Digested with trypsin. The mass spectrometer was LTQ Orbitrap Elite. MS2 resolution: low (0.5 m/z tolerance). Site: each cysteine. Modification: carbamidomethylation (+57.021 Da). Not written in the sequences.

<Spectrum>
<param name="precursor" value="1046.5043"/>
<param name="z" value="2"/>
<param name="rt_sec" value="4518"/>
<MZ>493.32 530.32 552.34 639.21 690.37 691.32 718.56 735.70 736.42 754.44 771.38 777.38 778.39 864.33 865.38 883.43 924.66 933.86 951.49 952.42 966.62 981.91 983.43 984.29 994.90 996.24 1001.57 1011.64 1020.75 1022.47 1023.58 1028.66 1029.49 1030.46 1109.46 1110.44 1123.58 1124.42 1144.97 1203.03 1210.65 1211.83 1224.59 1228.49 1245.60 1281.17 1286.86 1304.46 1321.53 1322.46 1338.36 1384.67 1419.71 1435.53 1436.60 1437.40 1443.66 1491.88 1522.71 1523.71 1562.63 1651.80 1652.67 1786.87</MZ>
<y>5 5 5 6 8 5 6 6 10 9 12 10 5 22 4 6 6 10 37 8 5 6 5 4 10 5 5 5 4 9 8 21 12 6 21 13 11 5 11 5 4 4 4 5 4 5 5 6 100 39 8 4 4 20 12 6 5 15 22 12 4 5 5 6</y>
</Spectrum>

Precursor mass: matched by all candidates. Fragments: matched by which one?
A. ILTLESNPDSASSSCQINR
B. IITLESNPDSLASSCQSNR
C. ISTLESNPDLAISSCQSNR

Option A. Totals of matched b and y ions: 18 for A, 11 for B and 2 for C.

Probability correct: 99%
Ions assigned: y4 = 530.32, b5-H2O = 552.34, b6-H2O = 639.21, y5 = 690.37, y5 isotope = 691.32, b7-NH3 = 754.44, b7 = 771.38, y6 = 777.38, y6 isotope = 778.39, y7 = 864.33, y7 isotope = 865.38, y17^2 = 933.86, y8 = 951.49, y8 isotope = 952.42, b9 = 983.43, y9 = 1022.47, y10 = 1109.46, y10 isotope = 1110.44, b11-H2O = 1123.58, b11-H2O isotope = 1124.42, b12-H2O = 1210.65, y11 = 1224.59, b12 = 1228.49, y12-NH3 = 1304.46, y12 = 1321.53, y12 isotope = 1322.46, b14-H2O = 1384.67, y13 = 1435.53, y13 isotope = 1436.60, y14 = 1522.71, y14 isotope = 1523.71, b15 = 1562.63, y15 = 1651.80, y15 isotope = 1652.67, b17-NH3 = 1786.87